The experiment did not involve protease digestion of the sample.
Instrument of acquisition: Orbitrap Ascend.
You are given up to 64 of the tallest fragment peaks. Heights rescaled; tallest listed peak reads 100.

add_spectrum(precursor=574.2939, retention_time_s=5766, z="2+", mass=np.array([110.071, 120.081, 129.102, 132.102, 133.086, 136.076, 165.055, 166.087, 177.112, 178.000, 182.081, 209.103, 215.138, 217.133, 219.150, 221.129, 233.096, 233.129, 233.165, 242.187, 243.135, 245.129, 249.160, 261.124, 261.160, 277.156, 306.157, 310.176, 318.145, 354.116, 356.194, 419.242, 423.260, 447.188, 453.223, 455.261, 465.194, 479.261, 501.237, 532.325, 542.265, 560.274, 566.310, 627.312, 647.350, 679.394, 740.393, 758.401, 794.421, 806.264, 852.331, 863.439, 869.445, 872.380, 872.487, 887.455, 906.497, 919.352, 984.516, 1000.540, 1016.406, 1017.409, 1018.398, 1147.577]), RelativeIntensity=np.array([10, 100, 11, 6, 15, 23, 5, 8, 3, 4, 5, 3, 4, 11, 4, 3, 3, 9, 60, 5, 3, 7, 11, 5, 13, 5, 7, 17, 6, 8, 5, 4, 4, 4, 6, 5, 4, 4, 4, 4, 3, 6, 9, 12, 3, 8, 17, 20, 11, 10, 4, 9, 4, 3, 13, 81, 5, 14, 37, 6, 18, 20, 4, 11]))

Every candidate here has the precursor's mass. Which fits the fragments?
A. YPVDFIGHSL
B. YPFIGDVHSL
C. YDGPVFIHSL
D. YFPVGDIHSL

YPFIGDVHSL, labeled B. Matches (b and y ions) = 5 for A, 8 for B, 3 for C and 4 for D.

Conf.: 99%
Peak assignments: 132.102 (y1); 356.194 (y3); 455.261 (y4); 627.312 (y6); 740.393 (y7); 887.455 (y8); 984.516 (y9); 261.124 (b2); 869.445 (y8-H2O); 233.129 (a2); 1147.577 (p); 217.133 (int(PF-CO)); 233.165 (int(FI-CO)); 245.129 (int(PF)); 261.160 (int(FI)); 110.071 (H immonium); 120.081 (F immonium); 136.076 (Y immonium)